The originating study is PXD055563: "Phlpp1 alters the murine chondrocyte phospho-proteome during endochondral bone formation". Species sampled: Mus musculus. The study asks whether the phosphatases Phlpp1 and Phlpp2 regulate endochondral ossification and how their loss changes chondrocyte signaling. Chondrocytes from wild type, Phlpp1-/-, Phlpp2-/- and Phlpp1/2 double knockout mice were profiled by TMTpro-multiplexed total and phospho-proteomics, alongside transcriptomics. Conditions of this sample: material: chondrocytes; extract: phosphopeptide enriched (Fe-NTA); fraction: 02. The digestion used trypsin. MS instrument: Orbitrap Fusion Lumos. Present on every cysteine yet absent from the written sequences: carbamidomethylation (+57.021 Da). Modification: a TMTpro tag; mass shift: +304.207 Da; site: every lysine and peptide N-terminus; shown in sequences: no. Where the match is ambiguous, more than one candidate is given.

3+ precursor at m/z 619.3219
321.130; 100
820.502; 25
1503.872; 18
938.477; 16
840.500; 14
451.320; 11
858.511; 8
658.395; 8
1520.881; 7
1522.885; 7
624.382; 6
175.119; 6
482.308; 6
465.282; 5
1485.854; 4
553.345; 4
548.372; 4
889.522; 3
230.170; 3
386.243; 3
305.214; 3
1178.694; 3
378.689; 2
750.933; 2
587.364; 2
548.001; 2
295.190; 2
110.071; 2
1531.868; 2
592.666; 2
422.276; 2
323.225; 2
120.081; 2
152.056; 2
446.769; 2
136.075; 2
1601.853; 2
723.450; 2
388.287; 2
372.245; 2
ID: QRS[+79.9663]LS[+79.9663]PVAAPPLR
Match confidence: near certain, 99%
Not ruled out: none found
PTMs: phosphorylation on S3 and phosphorylation on S5; Chemical formula: C69[13C]7H133N21[15N]2O26P2; Error: -0.2 ppm; Explained intensity: 30%; Cleavages seen: 8 of 12; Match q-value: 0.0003; Protein's organism: Mus musculus; Measured neutral mass: 1854.944 Da
Peak identities:
175.119,y1+
295.190,b2++
305.214,intact tag
378.689,b3++
386.243,b4-H3PO4++
465.282,y4-NH3+
482.308,y4+
553.345,y5+
624.382,y6+
658.395,b3-H3PO4+
723.450,y7+
820.502,y8+
889.522,y9-H3PO4+
938.477,b5-H3PO4+